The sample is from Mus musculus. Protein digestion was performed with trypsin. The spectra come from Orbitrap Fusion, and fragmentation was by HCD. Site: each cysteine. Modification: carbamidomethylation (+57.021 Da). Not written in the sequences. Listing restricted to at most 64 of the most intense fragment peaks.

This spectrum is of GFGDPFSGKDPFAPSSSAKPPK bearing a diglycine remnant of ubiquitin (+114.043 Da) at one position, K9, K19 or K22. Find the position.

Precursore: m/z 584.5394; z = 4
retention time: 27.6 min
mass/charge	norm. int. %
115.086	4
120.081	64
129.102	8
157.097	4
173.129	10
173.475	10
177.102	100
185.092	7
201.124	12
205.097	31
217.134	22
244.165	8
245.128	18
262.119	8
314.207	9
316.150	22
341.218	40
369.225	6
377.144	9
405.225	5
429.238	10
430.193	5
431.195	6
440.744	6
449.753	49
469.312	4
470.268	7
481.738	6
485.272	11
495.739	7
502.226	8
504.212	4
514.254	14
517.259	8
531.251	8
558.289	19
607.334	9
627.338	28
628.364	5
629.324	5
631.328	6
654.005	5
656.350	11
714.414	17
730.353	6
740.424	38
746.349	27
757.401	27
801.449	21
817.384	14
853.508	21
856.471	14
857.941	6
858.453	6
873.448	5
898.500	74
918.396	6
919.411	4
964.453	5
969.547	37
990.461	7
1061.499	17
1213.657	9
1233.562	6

K9 bears the modification, and the peptide is GFGDPFSGK(+114.04)DPFAPSSSAKPPK. What is seen for y9++ at 449.753, y8 at 801.449 and y9 at 898.500 fits K9 and does not fit K19. It is K9, and not K22, that fits y3 at 341.218, y9++ at 449.753 and y9 at 898.500.

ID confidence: 99%
Annotation: a2 177.10, y9 898.50, imm(F) 120.08, y9++ 449.75, y3 341.22, b2 205.10, int PFSGK(+114.04)D 746.35, int PF-CO 217.13, y8 801.45, int PSSSAK 558.29, int PF 245.13, y7 714.41, y10++ 485.27, y12++ 607.33, y12 1213.66, b4 377.14, b3 262.12, y1-H2O 129.10, int SGK(+114.04)D 502.23, y2 244.17, int PS 185.09, y16++ 857.94, b21+++ 730.35, y9-H2O++ 440.74, int DPFA 431.20, y12+++ 405.23, int PSSSA 430.19, y4 469.31, int PS-CO 157.10
Probably mixed in: SDIIILAMHR (2+, m/z 584.83): b3 316.15, b4 429.24, y4 514.25, y5 627.34, y6 740.42, y7 853.51